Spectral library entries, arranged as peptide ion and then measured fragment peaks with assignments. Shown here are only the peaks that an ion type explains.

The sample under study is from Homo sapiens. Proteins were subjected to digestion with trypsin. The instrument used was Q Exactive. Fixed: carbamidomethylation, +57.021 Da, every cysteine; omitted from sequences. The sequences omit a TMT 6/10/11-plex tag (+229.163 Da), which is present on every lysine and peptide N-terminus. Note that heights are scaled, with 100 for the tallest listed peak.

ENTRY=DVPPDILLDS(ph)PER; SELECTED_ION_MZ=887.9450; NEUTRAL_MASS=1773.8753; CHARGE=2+
|m/z|int|assignment|
|---:|---:|---:|
|175.119|7|y1|
|230.170|12|intact tag|
|345.197|24|b1|
|401.214|15|y3|
|416.271|11|a2|
|444.266|22|b2|
|470.236|7|y4-H3PO4|
|541.322|3|b3|
|753.399|12|b5|
|838.956|100|parent-H3PO4^2|
|924.516|8|y8-H3PO4|
|1233.649|19|y11-H3PO4|
|1332.716|4|y12-H3PO4|
//
Reliability: 99%

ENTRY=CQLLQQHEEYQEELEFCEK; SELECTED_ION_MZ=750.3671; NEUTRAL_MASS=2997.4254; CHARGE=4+
|m/z|int|assignment|
|---:|---:|---:|
|102.055|26|imm E|
|110.071|15|imm H|
|120.081|43|imm F|
|133.042|8|imm C(cam)|
|215.138|4|int(EL-CO)|
|230.169|24|intact tag|
|243.132|7|int(EL)|
|308.104|6|int(FC)|
|324.171|4|y3-H2O^2|
|333.176|14|y3^2|
|376.274|57|y1|
|406.708|8|y4^2|
|487.308|8|y2-H2O|
|505.316|71|y2|
|518.255|6|b2|
|569.303|12|b7^2|
|631.341|11|b3|
|633.824|32|b8^2|
|665.345|62|y3|
|689.827|5|b9-NH3^2|
|698.345|83|b9^2|
|744.423|13|b4|
|770.864|5|b10-H2O^2|
|779.876|56|b10^2|
|812.413|50|y4|
|834.895|7|b11-H2O^2|
|843.903|70|b11^2|
|872.486|13|b5|
|899.412|8|b12-H2O^2|
|908.426|72|b12^2|
|923.439|7|y5-H2O|
|941.453|18|y5|
|963.936|14|b13-H2O^2|
|972.946|100|b13^2|
|1000.539|17|b6|
|1029.489|16|b14^2|
|1094.012|17|b15^2|
|1137.593|8|b7|
//
Reliability: 99%